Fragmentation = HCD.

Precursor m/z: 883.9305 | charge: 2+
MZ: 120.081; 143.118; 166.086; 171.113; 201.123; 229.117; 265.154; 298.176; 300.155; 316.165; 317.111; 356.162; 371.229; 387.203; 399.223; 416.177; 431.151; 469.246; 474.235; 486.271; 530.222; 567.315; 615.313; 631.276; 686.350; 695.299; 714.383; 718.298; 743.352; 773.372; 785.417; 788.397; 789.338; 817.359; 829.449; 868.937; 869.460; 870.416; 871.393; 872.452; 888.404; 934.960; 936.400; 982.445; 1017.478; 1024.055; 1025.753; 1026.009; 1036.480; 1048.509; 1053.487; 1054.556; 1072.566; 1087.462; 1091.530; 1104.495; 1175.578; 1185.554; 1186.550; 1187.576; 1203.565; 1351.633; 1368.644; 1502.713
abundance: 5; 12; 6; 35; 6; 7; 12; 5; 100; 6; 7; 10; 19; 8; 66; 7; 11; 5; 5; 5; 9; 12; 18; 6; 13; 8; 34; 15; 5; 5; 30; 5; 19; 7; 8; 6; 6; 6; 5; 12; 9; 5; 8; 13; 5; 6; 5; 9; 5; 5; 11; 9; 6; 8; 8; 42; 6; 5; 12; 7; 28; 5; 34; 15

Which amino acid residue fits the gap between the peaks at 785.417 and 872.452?
Between the peaks lies a gap of 87.035, matching serine (S), for which the residue mass is 87.032.

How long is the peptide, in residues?
Residues: 17.

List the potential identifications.
AVEVPAFASSLNSNDVF
P(correct): 0.99

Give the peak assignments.
b3+ at 300.16, b4+ at 399.22, b2+ at 171.11, y13+ at 1368.64, b7+ at 714.38, b8+ at 785.42, a4+ at 371.23, b15+ at 1502.71, y9+ at 982.45, a2+ at 143.12, b9+ at 872.45, y2+ at 265.15, b6+ at 567.32, internal NSND at 431.15, y10+ at 1053.49, b11-H2O+ at 1054.56, internal PAFA at 387.20, y6+ at 695.30, internal SNDV at 416.18, internal SND at 317.11, internal VE at 229.12, internal PAF at 316.17, y1+ at 166.09, b11+ at 1072.57, internal SL at 201.12, immonium F at 120.08, internal PAFAS at 474.24

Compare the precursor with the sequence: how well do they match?
Calculation gives m/z 883.9334, hence an error of -3.3 ppm.

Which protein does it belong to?
Advillin (AVIL, O75366), residues 527 to 543.

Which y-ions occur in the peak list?
y1, y2, y6, y9, y10 and y13.

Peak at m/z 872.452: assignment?
The peak at m/z 872.452 belongs to b9+, i.e. the first 9 residues (AVEVPAFAS), charge 1+.